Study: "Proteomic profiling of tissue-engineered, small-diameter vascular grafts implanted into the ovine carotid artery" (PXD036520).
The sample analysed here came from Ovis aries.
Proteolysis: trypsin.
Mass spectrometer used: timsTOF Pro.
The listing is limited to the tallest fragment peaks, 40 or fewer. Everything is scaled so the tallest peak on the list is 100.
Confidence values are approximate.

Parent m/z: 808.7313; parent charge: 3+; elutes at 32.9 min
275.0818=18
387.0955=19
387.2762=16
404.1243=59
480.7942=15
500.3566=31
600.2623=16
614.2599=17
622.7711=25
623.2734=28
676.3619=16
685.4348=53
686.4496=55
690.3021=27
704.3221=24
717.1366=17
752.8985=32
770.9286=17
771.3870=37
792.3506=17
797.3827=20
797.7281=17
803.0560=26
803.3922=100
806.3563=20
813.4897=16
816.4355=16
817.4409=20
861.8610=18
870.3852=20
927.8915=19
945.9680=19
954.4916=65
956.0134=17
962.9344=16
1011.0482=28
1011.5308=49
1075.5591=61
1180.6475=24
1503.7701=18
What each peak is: y3 (387.2762) | y4 (500.3566) | y6 (685.4348) | y7 (813.4897) | y8^2 (480.7942) | y10 (1180.6475) | y13 (1503.7701) | y14^2 (816.4355) | y16^2 (954.4916) | y17^2 (1011.0482) | y18^2 (1075.5591) | b2 (275.0818) | b3 (404.1243) | b10^2 (622.7711) | b13^2 (806.3563) | b14^2 (870.3852) | b16^2 (962.9344) | y16-17^2 (945.9680) | b3-17 (387.0955) | b10-17^2 (614.2599) | b14-17^2 (861.8610) | precursor-17^3 (803.0560) | b10^2+i (623.2734)
Peptide: NC[Carbamidomethyl]ELFEKHGEYGFQNALIVR
Estimated probability: 99%
Mods: carbamidomethylation on C2
Molecular formula: C108H162N30O32S
Calculated mass: 2423.1692 Da
Precursor mass error: +1.2 ppm
Bond coverage: 11 of 19
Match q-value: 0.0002
Observed mass: 2423.172 Da
Order not fixed by the main ion series: N1-C2, F5-E6, H8-E10, Y11-G12, N15-A16, I18-R20